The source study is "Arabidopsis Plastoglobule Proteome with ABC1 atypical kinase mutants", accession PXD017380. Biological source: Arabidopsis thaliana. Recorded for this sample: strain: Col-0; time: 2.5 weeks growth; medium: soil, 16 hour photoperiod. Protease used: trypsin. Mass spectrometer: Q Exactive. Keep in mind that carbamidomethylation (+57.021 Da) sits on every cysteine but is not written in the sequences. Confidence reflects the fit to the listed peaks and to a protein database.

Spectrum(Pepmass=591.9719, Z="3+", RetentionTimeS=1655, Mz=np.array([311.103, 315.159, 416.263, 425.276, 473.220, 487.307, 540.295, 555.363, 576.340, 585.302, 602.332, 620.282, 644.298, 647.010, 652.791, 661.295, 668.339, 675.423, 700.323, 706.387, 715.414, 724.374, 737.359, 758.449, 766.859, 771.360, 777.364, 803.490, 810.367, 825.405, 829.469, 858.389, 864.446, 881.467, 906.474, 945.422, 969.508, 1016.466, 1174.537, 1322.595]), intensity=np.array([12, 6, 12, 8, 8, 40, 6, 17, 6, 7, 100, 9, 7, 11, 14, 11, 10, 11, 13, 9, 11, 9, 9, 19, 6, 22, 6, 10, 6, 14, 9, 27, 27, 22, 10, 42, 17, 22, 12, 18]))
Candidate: KLSSALSAASSACDHIR
Chance of being right: 99%
PTMs: only the fixed ones
Formula: C72H124N24O26S
Monoisotopic mass: 1772.8839 Da
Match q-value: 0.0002
Residues the ladder does not order: K1-L2, S3-A5, S7-A8, D14-R17
Marked peaks: {"y8 2+": 473.220, "y4": 540.295, "y12 2+": 644.298, "y5": 700.323, "b8": 758.449, "y15 2+": 766.859, "y6": 771.360, "b9": 829.469, "y7": 858.389, "y8": 945.422, "y9": 1016.466, "y11": 1174.537}